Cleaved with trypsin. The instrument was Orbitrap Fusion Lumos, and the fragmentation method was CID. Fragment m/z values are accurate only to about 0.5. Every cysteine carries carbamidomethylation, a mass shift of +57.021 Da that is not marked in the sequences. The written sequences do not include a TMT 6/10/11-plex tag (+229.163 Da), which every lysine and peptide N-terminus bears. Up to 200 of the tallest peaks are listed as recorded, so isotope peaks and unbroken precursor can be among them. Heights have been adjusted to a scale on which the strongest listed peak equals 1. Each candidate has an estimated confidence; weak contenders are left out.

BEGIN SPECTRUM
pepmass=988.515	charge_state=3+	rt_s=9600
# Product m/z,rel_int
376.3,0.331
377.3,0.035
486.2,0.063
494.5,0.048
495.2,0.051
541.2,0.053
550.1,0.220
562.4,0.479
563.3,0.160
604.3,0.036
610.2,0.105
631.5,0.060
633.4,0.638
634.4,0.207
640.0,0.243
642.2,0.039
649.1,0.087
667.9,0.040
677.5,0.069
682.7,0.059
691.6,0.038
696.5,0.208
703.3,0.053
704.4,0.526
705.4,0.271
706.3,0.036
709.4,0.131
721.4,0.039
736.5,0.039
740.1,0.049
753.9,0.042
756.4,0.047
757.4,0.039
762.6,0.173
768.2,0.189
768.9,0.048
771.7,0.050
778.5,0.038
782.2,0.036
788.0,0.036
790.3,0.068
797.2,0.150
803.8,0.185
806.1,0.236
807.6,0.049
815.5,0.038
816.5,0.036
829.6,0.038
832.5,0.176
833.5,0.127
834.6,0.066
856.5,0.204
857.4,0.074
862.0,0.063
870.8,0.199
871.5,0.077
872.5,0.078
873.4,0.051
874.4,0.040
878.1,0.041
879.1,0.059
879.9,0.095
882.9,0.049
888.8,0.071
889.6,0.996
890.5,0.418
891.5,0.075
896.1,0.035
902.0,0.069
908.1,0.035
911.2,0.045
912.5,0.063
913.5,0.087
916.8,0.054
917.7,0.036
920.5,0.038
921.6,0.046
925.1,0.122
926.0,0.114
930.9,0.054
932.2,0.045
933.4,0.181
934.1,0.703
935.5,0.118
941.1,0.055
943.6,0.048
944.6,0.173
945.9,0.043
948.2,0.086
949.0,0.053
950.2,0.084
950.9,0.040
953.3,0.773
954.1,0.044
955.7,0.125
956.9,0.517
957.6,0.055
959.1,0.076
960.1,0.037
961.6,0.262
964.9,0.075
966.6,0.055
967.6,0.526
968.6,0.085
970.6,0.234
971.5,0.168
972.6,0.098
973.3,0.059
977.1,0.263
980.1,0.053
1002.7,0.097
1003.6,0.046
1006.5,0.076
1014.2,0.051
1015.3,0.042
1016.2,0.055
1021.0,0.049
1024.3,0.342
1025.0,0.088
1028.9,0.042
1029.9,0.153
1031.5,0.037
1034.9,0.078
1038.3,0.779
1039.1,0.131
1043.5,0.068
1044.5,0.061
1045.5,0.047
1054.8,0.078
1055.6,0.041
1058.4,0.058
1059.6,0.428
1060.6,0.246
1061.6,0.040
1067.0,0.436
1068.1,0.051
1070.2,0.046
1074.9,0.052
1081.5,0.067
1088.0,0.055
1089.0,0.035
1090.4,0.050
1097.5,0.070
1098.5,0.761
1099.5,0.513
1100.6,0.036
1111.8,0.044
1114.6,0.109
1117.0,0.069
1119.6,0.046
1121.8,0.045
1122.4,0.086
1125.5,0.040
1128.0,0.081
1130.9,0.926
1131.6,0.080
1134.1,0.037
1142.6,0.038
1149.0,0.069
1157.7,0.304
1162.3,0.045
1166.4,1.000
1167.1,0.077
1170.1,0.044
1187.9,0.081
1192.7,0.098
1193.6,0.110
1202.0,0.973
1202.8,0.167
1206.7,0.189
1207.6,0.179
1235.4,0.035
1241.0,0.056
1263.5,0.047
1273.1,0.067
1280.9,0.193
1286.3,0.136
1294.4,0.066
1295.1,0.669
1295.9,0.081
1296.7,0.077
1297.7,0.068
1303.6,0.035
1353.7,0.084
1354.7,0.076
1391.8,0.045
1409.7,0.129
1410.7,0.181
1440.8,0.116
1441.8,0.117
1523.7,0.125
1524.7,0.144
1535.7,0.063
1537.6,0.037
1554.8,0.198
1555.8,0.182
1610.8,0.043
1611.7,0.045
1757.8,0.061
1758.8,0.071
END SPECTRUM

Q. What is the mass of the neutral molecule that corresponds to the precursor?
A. Evaluating 3 × (m/z − 1.00728) gives 2962.523 Da.

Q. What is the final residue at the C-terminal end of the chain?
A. Lysine [K].

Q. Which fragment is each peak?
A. 376.3 [y1 +K]; 562.4 [y2 +W]; 633.4 [y3 +A]; 704.4 [y4 +A]; 832.5 [y5 +Q]; 889.6 [y6 +G]; 1002.7 [y7 +L]; 1059.6 [y8 +G]; 1206.7 [y9 +M(+15.99)]; 1353.7 [y10 +F]; 1440.8 [y11 +S]; 1554.8 [y12 +N]; 933.4 [y15++ +PTL]; 1128.0 [y18++ +FNQ]; 495.2 [b2 +HQ]; 610.2 [b3 +D]; 709.4 [b4 +V]; 856.5 [b5 +F]; 970.6 [b6 +N]; 1098.5 [b7 +Q]; 649.1 [b9++ +PT]; 1409.7 [b10 +L]; 1523.7 [b11 +N]; 762.6 [b11++]; 1610.8 [b12 +S]; 806.1 [b12++]; 953.3 [b14++ +FM(+15.99)]; 1038.3 [b16++ +GL]; 1067.0 [b17++ +G]; 1130.9 [b18++ +Q]; 1166.4 [b19++ +A]; 1202.0 [b20++ +A]; 1295.1 [b21++ +W]; 872.5 [y6-NH3]; 1081.5 [b7-NH3]; 797.2 [b12-H2O++]; 1192.7 [b20-H2O++]; 377.3 [y1 13C]; 563.3 [y2 13C]; 634.4 [y3 13C]; 857.4 [b5 13C]; 873.4 [y6-NH3 13C]; 890.5 [y6 13C]; 971.5 [b6 13C]; 1003.6 [y7 13C]; 1060.6 [y8 13C]; 1099.5 [b7 13C]; 1207.6 [y9 13C]; 1354.7 [y10 13C]; 1441.8 [y11 13C]; 1524.7 [b11 13C]; 1555.8 [y12 13C]; 1611.7 [b12 13C]

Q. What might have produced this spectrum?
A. HQDVFNQPTLNSFM(+15.99)GLGQAAWK
Probability correct: 99%

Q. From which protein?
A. Fumarylacetoacetase (FAH, P16930), residues 58 to 79.